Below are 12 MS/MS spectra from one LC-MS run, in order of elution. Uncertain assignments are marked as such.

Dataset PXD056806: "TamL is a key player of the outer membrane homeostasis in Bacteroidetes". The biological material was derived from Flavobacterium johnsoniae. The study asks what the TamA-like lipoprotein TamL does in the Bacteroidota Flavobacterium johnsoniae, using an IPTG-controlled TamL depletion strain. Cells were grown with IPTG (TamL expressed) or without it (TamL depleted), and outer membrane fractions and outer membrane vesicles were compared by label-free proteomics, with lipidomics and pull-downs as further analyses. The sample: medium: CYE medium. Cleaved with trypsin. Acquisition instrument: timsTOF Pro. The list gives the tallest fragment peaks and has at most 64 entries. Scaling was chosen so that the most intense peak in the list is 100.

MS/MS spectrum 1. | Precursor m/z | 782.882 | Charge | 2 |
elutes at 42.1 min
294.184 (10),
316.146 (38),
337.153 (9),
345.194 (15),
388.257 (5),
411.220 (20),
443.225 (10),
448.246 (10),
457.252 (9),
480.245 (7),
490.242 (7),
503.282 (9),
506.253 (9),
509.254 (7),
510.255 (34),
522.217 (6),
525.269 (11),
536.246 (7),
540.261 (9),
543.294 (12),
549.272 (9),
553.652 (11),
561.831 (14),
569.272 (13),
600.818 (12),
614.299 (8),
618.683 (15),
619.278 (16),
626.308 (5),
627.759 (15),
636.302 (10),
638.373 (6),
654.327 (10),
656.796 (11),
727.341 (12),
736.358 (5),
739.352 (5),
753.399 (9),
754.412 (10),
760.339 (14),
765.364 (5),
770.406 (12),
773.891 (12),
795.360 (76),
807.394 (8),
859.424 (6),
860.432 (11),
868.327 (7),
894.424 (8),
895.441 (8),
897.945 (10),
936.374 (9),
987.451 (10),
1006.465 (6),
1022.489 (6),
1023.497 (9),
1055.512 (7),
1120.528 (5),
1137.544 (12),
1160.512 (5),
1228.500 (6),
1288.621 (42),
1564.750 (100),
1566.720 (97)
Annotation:
* 294.184 = y2+
* 510.255 = y4+
* 795.360 = y7+
* 894.424 = y8+
* 1022.489 = y9+
* 316.146 = b3+
* 770.406 = b7+
* 1055.512 = b10+
* 411.220 = b4-H2O+
* 525.269 = b5-H2O+
* 773.891 = precursor-H2O++
* 1564.750 = precursor+
* 443.225 = internal SLNQ
First choice: LDSLNQVGNNESFK (prob. 0.90)
Cleavages seen: 6 of 13
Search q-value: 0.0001
Source protein: ApeA N-terminal domain-containing protein (Fjoh_3533, A5FE29)
Residues: 363-376
Order taken from the database: L1-S3, L4-N5, G8-N10, E11-S12, F13-K14

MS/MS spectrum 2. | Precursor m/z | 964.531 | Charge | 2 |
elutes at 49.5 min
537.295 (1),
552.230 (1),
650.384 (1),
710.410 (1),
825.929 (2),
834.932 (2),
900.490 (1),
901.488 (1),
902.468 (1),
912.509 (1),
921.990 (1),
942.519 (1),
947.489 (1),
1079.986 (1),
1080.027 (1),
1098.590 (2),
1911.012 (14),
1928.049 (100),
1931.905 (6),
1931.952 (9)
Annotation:
* 710.410 = y7+
* 912.509 = y9+
* 1098.590 = y11+
* 900.490 = y17++
* 834.932 = b16++
* 650.384 = b6-NH3+
* 825.929 = b16-H2O++
* 1928.049 = precursor+
First choice: KQPITVYGETTPNPAALK (prob. 0.90)
Cleavages seen: 5 of 17
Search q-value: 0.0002
Source protein: Fe-S cluster biogenesis protein NfuA, 4Fe-4S-binding domain (SAMN05444388_101237, A0A1M5G3D3)
Residues: 109-126
Order taken from the database: Q2-Y7, G8-E9, P12-A16, L17-K18

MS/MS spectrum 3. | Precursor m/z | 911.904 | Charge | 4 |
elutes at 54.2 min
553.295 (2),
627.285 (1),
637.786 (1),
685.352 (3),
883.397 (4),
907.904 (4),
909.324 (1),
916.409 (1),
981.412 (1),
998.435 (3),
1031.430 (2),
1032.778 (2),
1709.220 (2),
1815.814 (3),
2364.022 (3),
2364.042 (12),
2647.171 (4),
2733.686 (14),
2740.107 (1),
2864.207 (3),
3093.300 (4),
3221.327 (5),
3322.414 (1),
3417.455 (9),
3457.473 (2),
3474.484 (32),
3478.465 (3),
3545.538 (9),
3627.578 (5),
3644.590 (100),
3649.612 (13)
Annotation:
* 685.352 = y7+
* 916.409 = y9+
* 1031.430 = y10+
* 637.786 = y12++
* 2364.022 = y22+
* 2647.171 = y24+
* 2864.207 = y26+
* 3221.327 = y29+
* 3417.455 = y31+
* 1709.220 = y31++
* 3474.484 = y32+
* 3545.538 = y33+
* 553.295 = b6+
* 998.435 = b10+
* 3457.473 = y32-NH3+
* 981.412 = b10-NH3+
* 3644.590 = precursor+
First choice: VAGPVENNGC[Carbamidomethyl]PWPDTDKDGVFDKDDAC[Carbamidomethyl]PDTAGPK (prob. 0.90)
Cleavages seen: 12 of 33
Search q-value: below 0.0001
Source protein: OmpA/MotB domain protein (Fjoh_2321, A5FHI0)
Residues: 474-507
Order taken from the database: P4-V5, G9-C10, P11-W12, P13-D22, K23-D24, A26-C27, P28-K34

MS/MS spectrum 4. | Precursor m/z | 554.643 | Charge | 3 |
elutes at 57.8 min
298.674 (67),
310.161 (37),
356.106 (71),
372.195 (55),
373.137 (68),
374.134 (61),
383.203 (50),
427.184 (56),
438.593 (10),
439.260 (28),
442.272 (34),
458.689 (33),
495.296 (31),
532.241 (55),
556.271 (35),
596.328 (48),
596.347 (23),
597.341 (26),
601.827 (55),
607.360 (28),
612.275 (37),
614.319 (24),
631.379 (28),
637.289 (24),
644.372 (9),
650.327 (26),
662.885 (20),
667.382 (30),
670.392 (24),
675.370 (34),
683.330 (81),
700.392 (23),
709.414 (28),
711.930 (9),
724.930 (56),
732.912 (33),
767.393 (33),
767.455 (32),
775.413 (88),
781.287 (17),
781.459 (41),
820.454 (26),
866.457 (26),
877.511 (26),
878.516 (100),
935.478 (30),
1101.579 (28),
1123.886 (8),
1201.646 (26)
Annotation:
* 495.296 = y4+
* 596.347 = y5+
* 298.674 = y5++
* 709.414 = y6+
* 877.511 = y8+
* 439.260 = y8++
* 442.272 = b4+
* 601.827 = y11-H2O++
* 767.393 = b7-H2O+
* 935.478 = b9-H2O+
First choice: LSIQEDVPAITGYKK (prob. 0.90)
Cleavages seen: 5 of 14
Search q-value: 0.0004
Source protein: Uncharacterized protein (SAMN05444388_101867, A0A1M5HHU3)
Residues: 104-118
Order taken from the database: L1-Q4, E5-V7, P8-A9, G12-K15

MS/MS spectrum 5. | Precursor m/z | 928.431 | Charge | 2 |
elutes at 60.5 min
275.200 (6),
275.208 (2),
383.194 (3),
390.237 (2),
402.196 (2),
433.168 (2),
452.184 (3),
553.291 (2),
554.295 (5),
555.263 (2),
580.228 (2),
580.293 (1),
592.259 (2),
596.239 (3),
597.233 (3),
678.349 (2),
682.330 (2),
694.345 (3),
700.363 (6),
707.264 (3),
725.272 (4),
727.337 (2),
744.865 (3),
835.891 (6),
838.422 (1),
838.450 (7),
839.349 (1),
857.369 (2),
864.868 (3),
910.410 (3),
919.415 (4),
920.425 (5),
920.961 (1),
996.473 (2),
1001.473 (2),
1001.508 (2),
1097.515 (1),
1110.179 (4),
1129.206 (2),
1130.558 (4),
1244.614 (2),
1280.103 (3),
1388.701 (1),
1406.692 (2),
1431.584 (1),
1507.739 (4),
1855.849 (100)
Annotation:
* 275.208 = y2+
* 390.237 = y3+
* 553.291 = y4+
* 700.363 = y5+
* 727.337 = b6+
* 694.345 = y10-H2O++
* 744.865 = y11-H2O++
* 433.168 = b4-H2O+
* 596.239 = b5-H2O+
* 919.415 = precursor-H2O++
* 1855.849 = precursor+
First choice: DAYTYLEYHFYDKK (prob. 0.90)
Cleavages seen: 5 of 13
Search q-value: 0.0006
Order taken from the database: D1-L6, E7-H9

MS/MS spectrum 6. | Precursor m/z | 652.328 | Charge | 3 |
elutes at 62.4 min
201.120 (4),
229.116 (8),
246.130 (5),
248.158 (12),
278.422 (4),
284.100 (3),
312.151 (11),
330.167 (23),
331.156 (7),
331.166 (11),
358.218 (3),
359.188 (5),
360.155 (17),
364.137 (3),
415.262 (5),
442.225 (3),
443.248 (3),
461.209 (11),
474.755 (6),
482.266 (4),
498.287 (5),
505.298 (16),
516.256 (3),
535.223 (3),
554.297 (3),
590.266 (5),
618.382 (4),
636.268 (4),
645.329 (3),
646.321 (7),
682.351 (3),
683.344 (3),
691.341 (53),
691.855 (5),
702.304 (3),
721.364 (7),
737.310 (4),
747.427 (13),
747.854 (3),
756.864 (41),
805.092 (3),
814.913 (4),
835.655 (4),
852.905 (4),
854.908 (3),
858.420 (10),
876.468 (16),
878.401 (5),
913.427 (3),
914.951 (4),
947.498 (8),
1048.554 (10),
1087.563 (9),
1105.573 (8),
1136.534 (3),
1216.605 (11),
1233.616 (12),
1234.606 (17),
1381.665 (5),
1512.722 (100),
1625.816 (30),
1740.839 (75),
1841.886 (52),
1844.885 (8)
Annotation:
* 248.158 = y2+
* 505.298 = y4+
* 618.382 = y5+
* 747.427 = y6+
* 876.468 = y7+
* 947.498 = y8+
* 1048.554 = y9+
* 1105.573 = y10+
* 1234.606 = y11+
* 1381.665 = y12+
* 691.341 = y12++
* 1512.722 = y13+
* 756.864 = y13++
* 1625.816 = y14+
* 1740.839 = y15+
* 1841.886 = y16+
* 330.167 = b3+
* 443.248 = b4+
* 721.364 = b6+
* 359.188 = y3-H2O+
* 516.256 = y9-NH3++
* 1087.563 = y10-H2O+
* 1216.605 = y11-H2O+
* 682.351 = y12-H2O++
* 747.854 = y13-H2O++
* 312.151 = b3-H2O+
* 646.321 = precursor-H2O+++
* 229.116 = internal DI
* 461.209 = internal TDIM
First choice: ITDIMFEGTAEELKETK (prob. 0.99)
Cleavages seen: 14 of 16
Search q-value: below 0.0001
Order taken from the database: K14-E15, T16-K17

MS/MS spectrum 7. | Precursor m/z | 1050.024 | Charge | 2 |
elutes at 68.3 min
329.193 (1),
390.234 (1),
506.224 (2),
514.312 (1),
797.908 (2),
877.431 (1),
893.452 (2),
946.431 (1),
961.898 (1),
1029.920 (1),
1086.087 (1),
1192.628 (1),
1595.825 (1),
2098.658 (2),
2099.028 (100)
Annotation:
* 329.193 = y3+
* 893.452 = y9+
* 506.224 = b4+
* 946.431 = b8+
* 2099.028 = precursor+
First choice: DYNIPTQNFLGHADIAPGR (prob. 0.60)

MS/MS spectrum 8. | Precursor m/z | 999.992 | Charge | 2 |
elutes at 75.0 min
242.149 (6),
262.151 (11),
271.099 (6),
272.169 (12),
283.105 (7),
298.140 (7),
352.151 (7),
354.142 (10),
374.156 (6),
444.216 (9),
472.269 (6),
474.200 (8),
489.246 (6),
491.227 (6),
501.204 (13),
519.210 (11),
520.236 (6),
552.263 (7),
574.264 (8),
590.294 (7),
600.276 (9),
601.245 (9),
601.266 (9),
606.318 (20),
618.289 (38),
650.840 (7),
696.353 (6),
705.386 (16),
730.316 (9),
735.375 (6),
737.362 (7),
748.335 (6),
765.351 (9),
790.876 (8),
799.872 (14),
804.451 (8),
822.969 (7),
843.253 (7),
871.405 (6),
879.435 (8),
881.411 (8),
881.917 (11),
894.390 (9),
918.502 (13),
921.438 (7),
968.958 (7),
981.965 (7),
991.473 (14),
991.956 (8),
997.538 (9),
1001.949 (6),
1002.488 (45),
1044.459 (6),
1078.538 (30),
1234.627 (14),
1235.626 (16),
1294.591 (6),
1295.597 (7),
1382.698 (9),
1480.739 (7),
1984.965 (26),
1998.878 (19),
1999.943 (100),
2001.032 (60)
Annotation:
* 262.151 = y2+
* 606.318 = y6+
* 705.386 = y7+
* 804.451 = y8+
* 918.502 = y9+
* 1078.538 = y10+
* 1234.627 = y12+
* 1480.739 = y14+
* 519.210 = b5+
* 618.289 = b6+
* 765.351 = b7+
* 921.438 = b9+
* 1294.591 = b12+
* 283.105 = b3-H2O+
* 354.142 = b4-H2O+
* 501.204 = b5-H2O+
* 600.276 = b6-H2O+
* 601.266 = b6-NH3+
* 748.335 = b7-NH3+
* 590.294 = a6+
* 737.362 = a7+
* 991.473 = precursor-NH3++
* 1235.626 = y12+ M+1
* 1295.597 = b12+ M+1
First choice: ENGAFVFGVC[Carbamidomethyl]NVVGSSISR (prob. 0.99)
Cleavages seen: 9 of 18
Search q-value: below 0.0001
Source protein: Glutamine--fructose-6-phosphate aminotransferase [isomerizing] (glmS, A0A1M5R4V5)
Residues: 372-390
Order taken from the database: E1-F5, G8-V9, G14-I17, S18-R19

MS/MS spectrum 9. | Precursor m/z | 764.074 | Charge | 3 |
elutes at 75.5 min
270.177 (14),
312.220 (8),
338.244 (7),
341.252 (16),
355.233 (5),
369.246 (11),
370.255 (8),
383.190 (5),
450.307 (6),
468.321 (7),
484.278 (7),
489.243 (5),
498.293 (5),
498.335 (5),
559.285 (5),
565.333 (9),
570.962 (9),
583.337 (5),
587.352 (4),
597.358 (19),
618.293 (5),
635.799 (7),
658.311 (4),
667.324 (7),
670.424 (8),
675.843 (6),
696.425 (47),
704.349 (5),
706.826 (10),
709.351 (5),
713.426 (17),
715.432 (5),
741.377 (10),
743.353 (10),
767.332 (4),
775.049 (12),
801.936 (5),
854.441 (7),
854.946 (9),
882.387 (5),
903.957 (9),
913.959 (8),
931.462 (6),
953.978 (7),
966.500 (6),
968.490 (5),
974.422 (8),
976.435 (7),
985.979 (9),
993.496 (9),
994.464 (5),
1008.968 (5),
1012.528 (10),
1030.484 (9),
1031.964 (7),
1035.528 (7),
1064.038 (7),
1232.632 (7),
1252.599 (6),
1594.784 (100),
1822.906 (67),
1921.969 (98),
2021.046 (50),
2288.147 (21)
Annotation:
* 713.426 = y6+
* 675.843 = y12++
* 1594.784 = y14+
* 854.441 = y15++
* 1822.906 = y16+
* 1921.969 = y17+
* 2021.046 = y18+
* 270.177 = b3+
* 369.246 = b4+
* 468.321 = b5+
* 583.337 = b6+
* 696.425 = b7+
* 966.500 = b18++
* 667.324 = y12-NH3++
* 450.307 = b5-H2O+
* 565.333 = b6-H2O+
* 993.496 = b19-NH3++
* 854.946 = y15++ M+1
First choice: GLVVVDLPFGSYQSDPKEALR (prob. 0.90)
Cleavages seen: 8 of 20
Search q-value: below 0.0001
Source protein: 3-methyl-2-oxobutanoate hydroxymethyltransferase (panB, A5FAQ5)
Residues: 86-106
Order taken from the database: G1-V3, P8-F9, G10-D15, P16-E18, A19-R21

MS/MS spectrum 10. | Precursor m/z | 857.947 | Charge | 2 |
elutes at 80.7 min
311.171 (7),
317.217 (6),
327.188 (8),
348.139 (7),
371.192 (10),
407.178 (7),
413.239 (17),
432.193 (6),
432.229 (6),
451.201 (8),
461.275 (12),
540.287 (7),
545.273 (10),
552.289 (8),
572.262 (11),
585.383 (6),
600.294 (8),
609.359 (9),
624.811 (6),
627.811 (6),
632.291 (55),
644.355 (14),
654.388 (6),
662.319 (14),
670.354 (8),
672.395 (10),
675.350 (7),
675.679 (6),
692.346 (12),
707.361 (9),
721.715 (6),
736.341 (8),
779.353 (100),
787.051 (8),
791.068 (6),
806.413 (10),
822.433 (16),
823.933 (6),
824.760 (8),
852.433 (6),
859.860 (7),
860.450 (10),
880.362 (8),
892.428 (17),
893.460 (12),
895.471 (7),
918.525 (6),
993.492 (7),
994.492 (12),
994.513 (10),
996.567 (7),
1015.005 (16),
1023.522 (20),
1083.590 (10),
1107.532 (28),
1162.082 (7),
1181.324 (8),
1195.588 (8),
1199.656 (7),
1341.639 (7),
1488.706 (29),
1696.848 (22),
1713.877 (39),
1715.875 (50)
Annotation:
* 632.291 = y6+
* 779.353 = y7+
* 993.492 = y9+
* 1107.532 = y10+
* 627.811 = y11++
* 1341.639 = y12+
* 1488.706 = y13+
* 461.275 = b4+
* 1083.590 = b9+
* 545.273 = y10-H2O++
* 662.319 = y12-H2O++
* 736.341 = y13-NH3++
* 806.413 = b7-NH3+
First choice: ILFSFNTIFPDADSK (prob. 0.90)
Cleavages seen: 7 of 14
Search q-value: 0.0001
Source protein: Transcriptional regulator, AraC family (Fjoh_3739, A5FDG2)
Residues: 75-89
Order taken from the database: T7-I8, P10-K15

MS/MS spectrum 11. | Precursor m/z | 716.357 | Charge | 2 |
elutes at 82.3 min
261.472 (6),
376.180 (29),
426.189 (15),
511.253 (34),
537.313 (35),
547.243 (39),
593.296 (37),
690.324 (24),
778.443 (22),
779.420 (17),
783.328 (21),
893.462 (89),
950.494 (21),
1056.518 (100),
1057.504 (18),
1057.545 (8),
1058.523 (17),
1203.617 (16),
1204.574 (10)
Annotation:
* 778.443 = y6+
* 893.462 = y7+
* 1056.518 = y8+
* 376.180 = b3+
* 593.296 = y9-H2O++
First choice: IDFYDLEEFLK (prob. 0.90)
Cleavages seen: 3 of 10
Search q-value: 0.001
Source protein: DUF4393 domain-containing protein (Fjoh_3573, A5FDZ0)
Residues: 149-159
Order taken from the database: I1-F3, L6-K11

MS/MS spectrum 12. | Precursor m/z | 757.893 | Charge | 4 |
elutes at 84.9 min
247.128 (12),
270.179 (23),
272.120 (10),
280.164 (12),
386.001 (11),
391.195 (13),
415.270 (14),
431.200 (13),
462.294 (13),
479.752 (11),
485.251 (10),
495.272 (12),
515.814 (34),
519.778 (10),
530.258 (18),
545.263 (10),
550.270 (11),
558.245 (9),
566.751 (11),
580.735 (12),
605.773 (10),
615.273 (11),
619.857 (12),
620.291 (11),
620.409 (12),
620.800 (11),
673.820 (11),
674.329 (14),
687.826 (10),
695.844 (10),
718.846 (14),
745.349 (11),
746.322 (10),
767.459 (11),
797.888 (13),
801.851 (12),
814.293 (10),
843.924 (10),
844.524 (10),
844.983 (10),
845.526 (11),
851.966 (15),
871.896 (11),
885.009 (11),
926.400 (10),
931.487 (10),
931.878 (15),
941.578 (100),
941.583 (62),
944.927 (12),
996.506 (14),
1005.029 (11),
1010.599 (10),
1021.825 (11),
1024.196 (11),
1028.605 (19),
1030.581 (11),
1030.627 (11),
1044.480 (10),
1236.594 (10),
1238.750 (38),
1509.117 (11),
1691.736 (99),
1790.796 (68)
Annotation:
* 844.524 = y7+
* 941.578 = y8+
* 1028.605 = y9+
* 1238.750 = y11+
* 566.751 = b9++
* 687.826 = b11++
* 1691.736 = b14+
* 1790.796 = b15+
* 1044.480 = b18++
* 462.294 = y8-H2O++
* 1010.599 = y9-H2O+
* 801.851 = b13-H2O++
First choice: GAWHEWDIHEIDMAVPLSPSEVLLKR (prob. 0.90)
Cleavages seen: 7 of 25
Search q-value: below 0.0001
Source protein: Glucosamine-6-phosphate deaminase (nagB, A0A1M5IBR7)
Residues: 588-613
Order taken from the database: G1-H9, E10-I11, D12-A14, P16-L17, S20-R26